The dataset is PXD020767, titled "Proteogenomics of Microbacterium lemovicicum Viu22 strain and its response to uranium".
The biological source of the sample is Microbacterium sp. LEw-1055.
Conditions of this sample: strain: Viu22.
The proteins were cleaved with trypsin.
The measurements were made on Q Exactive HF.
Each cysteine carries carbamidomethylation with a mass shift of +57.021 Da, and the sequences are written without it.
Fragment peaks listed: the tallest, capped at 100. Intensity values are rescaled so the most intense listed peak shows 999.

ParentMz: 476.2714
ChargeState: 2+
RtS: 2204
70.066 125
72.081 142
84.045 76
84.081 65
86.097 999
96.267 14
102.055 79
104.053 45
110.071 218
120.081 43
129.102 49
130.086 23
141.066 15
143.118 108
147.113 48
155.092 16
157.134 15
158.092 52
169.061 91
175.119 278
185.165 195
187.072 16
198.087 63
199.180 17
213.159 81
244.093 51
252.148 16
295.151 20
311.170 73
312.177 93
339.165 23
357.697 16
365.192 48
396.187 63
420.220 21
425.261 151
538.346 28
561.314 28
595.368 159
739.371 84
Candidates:
- EGGLGILHR, probability 75%
- EGGIGILHR, probability 20%
The I/L forms fit the peaks equally well.
Peak identities under the best match:
| m/z | ion |
|---|---|
| 84.045 | E-H2O immonium |
| 86.097 | L/I immonium |
| 102.055 | a1 |
| 110.071 | H immonium |
| 158.092 | y1-NH3 |
| 169.061 | b2-H2O |
| 175.119 | y1 |
| 187.072 | b2 |
| 244.093 | b3 |
| 295.151 | y2-NH3 |
| 312.177 | y2 |
| 339.165 | b4-H2O |
| 396.187 | b5-H2O |
| 425.261 | y3 |
| 538.346 | y4 |
| 595.368 | y5 |